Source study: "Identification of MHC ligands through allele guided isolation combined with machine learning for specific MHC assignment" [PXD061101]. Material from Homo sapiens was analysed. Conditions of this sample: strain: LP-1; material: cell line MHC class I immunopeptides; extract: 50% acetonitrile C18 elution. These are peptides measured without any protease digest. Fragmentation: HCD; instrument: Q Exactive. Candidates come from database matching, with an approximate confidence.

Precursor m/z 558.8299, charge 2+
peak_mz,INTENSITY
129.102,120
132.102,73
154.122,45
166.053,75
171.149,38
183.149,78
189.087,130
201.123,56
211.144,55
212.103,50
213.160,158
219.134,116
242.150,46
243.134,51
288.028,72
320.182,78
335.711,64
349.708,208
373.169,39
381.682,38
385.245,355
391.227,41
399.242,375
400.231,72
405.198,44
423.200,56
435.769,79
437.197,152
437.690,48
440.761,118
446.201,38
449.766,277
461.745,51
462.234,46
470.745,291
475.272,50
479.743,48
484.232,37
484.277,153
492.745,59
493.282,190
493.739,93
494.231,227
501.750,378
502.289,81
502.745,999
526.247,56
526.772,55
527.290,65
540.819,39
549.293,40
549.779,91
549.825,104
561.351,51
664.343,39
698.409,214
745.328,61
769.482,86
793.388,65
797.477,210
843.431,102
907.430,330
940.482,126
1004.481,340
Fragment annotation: 132.102 -> y1 | 201.123 -> y2-H2O | 219.134 -> y2 | 320.182 -> y3 | 349.708 -> b5 2+ | 399.242 -> b6 2+ | 440.761 -> b7-H2O 2+ | 449.766 -> b7 2+ | 484.277 -> b8-H2O 2+ | 493.282 -> b8 2+ | 549.825 -> precursor-H2O 2+ | 561.351 -> b4 | 698.409 -> b5 | 769.482 -> a6 | 797.477 -> b6
Peptide candidates:
1) KRYLHVTSL (secure)
Chemical formula: C51H85N15O13
Mass error: +0.1 ppm
Bonds covered: 5 of 8
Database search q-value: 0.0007
From protein: Cullin-7 (CUL7, Q14999)
Organism: Homo sapiens
Apparently also in the isolation window: IPNERTM[Oxidation]QL (2+), giving 211.144 -> b2 | 664.343 -> y5 | 793.388 -> y6 | 907.430 -> y7 | 1004.481 -> y8